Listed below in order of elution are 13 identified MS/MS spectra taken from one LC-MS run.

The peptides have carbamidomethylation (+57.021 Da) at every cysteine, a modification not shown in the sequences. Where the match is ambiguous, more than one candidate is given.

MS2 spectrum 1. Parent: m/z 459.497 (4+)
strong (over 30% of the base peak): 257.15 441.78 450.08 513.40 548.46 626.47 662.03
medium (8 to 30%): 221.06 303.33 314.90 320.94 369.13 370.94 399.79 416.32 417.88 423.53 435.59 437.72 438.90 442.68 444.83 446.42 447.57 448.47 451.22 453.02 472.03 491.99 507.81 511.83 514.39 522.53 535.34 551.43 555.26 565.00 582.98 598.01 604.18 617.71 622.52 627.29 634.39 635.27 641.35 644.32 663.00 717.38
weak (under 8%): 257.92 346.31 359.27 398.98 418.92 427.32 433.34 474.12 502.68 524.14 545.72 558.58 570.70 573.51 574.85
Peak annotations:
  513.40 y5+
  662.03 b14++
  257.15 y5++
  626.47 b13++
  548.46 b11++
  514.39 y5+ isotope
  641.35 y7+
  416.32 y4+
  598.01 b12++
  303.33 y3+
  491.99 b10++
Top hit: EAKDHGEGGTLVGAPLAGR (high, 99%)

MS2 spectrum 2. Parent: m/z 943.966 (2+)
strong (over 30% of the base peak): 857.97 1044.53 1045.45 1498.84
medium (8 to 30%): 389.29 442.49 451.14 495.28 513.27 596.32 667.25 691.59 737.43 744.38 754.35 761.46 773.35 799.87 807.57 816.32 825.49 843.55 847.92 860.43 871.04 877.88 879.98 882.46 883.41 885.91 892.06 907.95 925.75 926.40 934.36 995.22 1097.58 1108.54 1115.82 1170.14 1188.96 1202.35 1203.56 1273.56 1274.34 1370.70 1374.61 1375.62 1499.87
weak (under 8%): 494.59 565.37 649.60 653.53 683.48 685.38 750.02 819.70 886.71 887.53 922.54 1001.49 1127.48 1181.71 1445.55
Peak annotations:
  1044.53 y10+
  857.97 y18++
  1045.45 y10+ isotope
  1498.84 b16+
  825.49 b10-H2O+
  1374.61 y14+
  1499.87 b16+ isotope
  761.46 y7+
  744.38 y7-NH3+ or a9+
  843.55 b10+
  389.29 y4+
  1097.58 y11-H2O+
  1375.62 y14+ isotope
  596.32 b7-H2O+
  513.27 b6+
  1273.56 y13+
  860.43 y8+
  495.28 b6-H2O+
  750.02 b16++
  922.54 b11-H2O+
  685.38 b8+
Top hit: ATPATATASAPSVKDEPDAS (high, 99%)

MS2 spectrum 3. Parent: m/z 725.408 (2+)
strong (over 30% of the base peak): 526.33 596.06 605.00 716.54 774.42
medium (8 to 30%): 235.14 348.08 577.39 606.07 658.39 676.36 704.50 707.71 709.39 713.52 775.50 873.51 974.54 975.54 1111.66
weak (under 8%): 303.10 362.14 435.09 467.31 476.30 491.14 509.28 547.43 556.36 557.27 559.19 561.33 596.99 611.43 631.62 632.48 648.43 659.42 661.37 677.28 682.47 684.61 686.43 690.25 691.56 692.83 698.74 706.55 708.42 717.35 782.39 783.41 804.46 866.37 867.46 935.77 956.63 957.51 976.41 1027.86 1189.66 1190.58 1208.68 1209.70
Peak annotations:
  605.00 y11++
  774.42 y7+
  716.54 p-H2O++
  676.36 b7+
  974.54 y9+
  873.51 y8+
  658.39 b7-H2O+
  577.39 b6+
  975.54 b10+
  775.50 y7+ isotope
  1111.66 y10+
  956.63 y9-H2O+
  1208.68 y11+
  661.37 y12++
  1190.58 y11-H2O+
  476.30 b5+
  648.43 a7+
  556.36 y10++
  1189.66 b12+
  976.41 b10+ isotope
  1209.70 y11+ isotope
Top hit: AGLPHTVPAMTLNK (high, 99%)

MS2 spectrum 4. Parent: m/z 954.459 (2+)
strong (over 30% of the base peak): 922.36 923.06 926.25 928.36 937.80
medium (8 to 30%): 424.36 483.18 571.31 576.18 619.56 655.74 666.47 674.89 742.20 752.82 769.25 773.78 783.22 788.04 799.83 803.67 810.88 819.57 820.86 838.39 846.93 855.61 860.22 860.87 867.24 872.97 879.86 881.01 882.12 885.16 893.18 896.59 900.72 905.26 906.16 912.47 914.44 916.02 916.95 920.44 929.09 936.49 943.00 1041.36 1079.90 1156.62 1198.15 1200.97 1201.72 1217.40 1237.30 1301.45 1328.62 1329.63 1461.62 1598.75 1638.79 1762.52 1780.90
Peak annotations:
  1156.62 y9+
  1041.36 y8+
  1328.62 y11+
  912.47 y7+
  1638.79 y13+
  1598.75 b14+
  867.24 b8+
Top hit: AVVYM[Oxidation]GDDERGEFIYK (fairly high, 90%)

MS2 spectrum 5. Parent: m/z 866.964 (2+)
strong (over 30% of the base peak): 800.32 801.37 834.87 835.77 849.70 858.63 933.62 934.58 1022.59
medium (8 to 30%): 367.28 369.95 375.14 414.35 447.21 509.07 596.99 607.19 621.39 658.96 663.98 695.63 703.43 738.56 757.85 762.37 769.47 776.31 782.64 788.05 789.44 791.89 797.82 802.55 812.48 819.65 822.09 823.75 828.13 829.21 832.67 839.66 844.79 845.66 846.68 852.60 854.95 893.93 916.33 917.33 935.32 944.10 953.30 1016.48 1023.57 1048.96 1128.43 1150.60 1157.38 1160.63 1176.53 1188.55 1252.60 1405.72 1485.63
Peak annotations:
  800.32 b7+
  933.62 y9+
  1176.53 y11+
  788.05 y14++
  621.39 y5+
  762.37 y7-NH3+
Top hit: SAIERQDGPSALVFSR (fairly high, 90%)

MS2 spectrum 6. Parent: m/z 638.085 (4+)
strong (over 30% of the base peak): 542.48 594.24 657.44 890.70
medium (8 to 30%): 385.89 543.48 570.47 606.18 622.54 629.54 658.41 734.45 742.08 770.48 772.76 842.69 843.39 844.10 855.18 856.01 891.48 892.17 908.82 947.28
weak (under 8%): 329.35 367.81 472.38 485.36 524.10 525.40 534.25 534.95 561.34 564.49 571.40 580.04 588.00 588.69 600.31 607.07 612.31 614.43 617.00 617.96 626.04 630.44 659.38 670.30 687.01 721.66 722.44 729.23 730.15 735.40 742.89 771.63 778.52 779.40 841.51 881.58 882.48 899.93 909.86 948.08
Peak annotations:
  890.70 b18++
  657.44 y7+
  594.24 b18+++
  542.48 y6+
  855.18 b17++
  570.47 b17+++
  658.41 y7+ isotope
  770.48 y8+
  742.08 b15++
  606.18 y18+++
  908.82 y18++
  543.48 y6+ isotope
  947.28 b19++
  385.89 y8++
  734.45 b8+
  841.51 y9+
  771.63 y8+ isotope
  485.36 y5+
  735.40 b8+ isotope
Top hit: M[Oxidation]SGASGKVPAAIHVCPEAIDGGPLAK (high, 99%)

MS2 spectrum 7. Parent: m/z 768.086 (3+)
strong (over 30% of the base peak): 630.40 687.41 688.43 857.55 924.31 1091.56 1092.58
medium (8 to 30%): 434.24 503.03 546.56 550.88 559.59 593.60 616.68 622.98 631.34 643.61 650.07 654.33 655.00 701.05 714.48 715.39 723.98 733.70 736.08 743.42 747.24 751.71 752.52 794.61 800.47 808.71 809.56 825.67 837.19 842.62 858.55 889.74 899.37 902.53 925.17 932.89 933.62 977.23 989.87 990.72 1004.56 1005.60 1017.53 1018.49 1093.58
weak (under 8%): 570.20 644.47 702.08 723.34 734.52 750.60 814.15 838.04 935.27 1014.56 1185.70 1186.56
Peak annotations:
  687.41 y7+
  630.40 y6+
  688.43 y7+ isotope
  857.55 y9+
  643.61 y13++
  808.71 b16++
  1004.56 y10+
  800.47 y8+
  1005.60 y10+ isotope
  837.19 b17++
  858.55 y9+ isotope
  631.34 y6+ isotope
  1017.53 b10+
  503.03 y10++
  701.05 y14++
  593.60 b12++
  559.59 y11++
  902.53 b9+
  1018.49 b10+ isotope
  714.48 b14-H2O++ or b7-H2O+
  650.07 b13++
  434.24 y4+
  723.34 b14++
  750.60 y15++
  935.27 b19++
  1185.70 b12+
Top hit: IKAYANAAVDPAIM[Oxidation]GIGPVSATR (fairly high, 90%)

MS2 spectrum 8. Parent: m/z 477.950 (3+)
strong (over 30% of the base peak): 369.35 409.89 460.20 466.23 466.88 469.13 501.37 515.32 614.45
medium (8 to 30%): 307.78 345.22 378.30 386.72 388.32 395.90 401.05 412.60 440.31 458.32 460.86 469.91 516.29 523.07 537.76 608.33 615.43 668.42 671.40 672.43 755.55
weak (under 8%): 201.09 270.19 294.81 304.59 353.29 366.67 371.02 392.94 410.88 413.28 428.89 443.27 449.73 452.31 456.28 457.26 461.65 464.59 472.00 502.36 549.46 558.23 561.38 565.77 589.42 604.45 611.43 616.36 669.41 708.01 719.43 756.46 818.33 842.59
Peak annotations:
  614.45 y6+
  409.89 b6++
  466.23 b7++
  501.37 y5+
  388.32 y4+
  615.43 y6+ isotope
  523.07 b8++
  608.33 b4+
  307.78 y6++
  502.36 y5+ isotope
  818.33 b6+
Top hit: QRYCPLLIAIGK (fairly high, 95%)

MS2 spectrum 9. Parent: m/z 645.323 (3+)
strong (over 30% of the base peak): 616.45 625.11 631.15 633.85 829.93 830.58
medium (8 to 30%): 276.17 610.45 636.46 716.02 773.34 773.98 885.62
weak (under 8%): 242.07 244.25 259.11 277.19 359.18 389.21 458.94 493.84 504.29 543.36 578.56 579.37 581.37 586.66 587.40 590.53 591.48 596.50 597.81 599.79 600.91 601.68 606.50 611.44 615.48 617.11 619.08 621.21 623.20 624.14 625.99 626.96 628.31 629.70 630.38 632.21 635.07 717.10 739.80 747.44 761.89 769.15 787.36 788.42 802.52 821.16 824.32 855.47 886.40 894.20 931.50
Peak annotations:
  829.93 y15++
  633.85 b11-H2O++
  773.34 y14++
  276.17 b2+
  885.62 b16-H2O++ or y16-NH3++
  716.02 y13++
  787.36 y7+
  389.21 b3+
  504.29 b4+
  788.42 y7+ isotope
Top hit: FQLDEEADAQHYGIGIK (high, 99%)

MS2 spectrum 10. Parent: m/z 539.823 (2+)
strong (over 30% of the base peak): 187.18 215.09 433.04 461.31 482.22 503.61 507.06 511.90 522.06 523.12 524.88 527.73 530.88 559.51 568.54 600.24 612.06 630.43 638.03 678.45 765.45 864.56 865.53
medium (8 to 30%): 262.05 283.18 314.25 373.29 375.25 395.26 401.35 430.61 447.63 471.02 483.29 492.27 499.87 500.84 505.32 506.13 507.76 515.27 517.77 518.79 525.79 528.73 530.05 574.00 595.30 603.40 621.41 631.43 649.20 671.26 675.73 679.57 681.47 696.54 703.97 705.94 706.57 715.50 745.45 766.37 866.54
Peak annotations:
  864.56 y8+
  765.45 y7+
  530.88 p-H2O++
  215.09 b2+
  865.53 y8+ isotope
  433.04 y8++
  187.18 a2+
  678.45 y6+
  766.37 y7+ isotope
  314.25 b3+
  373.29 a4+
  621.41 y5+
  375.25 y3+
  603.40 y5-H2O+
  262.05 y2+
  401.35 b4+
Top hit: TLVSGFVLSR (high, 98%)

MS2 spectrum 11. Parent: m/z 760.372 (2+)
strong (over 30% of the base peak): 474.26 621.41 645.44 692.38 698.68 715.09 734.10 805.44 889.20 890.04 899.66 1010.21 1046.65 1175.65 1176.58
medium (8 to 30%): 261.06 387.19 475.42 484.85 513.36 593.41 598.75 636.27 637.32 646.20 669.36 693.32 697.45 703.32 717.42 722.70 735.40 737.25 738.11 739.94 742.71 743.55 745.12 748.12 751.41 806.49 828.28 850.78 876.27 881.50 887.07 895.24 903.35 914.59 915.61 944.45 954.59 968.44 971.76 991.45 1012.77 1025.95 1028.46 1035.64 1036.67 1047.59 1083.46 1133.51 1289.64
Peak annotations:
  645.44 y11++
  474.26 y4+
  692.38 y6+
  1175.65 y10+
  805.44 y7+
  621.41 y5+
  1176.58 y10+ isotope
  1046.65 b9+
  899.66 b8+
  828.28 b7+
  1047.59 b9+ isotope
  1289.64 y11+
  881.50 b8-H2O+
  806.49 y7+ isotope
  991.45 y8+
  387.19 y3+
  475.42 y4+ isotope
  1133.51 b10+
  697.45 b6-H2O+
  693.32 y6+ isotope
  1028.46 b9-H2O+
  751.41 p-H2O++
Top hit: TENPSWLAFSPDR (high, 99%)

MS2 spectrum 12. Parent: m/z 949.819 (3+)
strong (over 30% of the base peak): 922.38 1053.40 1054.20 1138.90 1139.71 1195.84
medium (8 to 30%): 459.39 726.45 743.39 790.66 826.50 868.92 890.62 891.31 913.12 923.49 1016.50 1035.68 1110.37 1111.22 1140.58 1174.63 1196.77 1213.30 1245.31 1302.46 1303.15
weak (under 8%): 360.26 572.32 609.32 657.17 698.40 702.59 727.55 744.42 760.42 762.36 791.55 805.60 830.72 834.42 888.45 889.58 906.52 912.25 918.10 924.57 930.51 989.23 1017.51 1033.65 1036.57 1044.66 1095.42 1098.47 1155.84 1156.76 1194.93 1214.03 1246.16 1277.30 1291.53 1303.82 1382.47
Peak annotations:
  1053.40 y18++
  1138.90 y20++
  1110.37 y19++
  1302.46 y23++
  790.66 y13++
  890.62 y15++
  726.45 b7-NH3+
  743.39 b7+
  459.39 b4+
  572.32 b5+
  360.26 b3+
Top hit: IMDVLGNPIDEAGPIGEEERWTIHR (fairly high, 90%)

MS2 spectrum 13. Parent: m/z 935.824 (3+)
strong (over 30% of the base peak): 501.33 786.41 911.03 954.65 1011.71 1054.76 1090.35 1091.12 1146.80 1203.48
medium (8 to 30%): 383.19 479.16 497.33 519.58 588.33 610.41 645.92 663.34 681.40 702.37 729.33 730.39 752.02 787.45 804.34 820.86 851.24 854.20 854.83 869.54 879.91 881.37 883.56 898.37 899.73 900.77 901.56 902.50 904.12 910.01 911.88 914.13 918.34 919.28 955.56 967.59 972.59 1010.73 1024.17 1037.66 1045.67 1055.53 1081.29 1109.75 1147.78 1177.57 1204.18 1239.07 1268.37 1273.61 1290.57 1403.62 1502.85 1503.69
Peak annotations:
  1090.35 y21++
  1146.80 y22++
  1054.76 y20++
  954.65 y18++
  911.03 y17++
  1203.48 y23++
  854.20 y16++
  898.37 b10+
  497.33 b6-NH3+
  1037.66 y10+
  869.54 y8+
  967.59 b11-H2O+
  1239.07 y24++
  681.40 b8-NH3+
  383.19 b5-H2O+
Top hit: SNAGALIASLSNPWGETVPADKGTTGYK (fairly high, 90%)

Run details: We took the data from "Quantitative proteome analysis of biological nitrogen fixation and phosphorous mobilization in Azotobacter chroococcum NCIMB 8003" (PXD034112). Cells washed in phosphate buffer, sonicated, proteins precipitated with 2D Clean-Up kit, resuspended in urea buffer; label-free LC-MS/MS on Orbitrap Fusion. Sample details: organism: Azotobacter chroococcum; strain: NCIMB 8003; material: cells. The peptides come from proteins digested with trypsin. Acquired on Orbitrap Fusion with CID. Fragment tolerance: 0.5 m/z.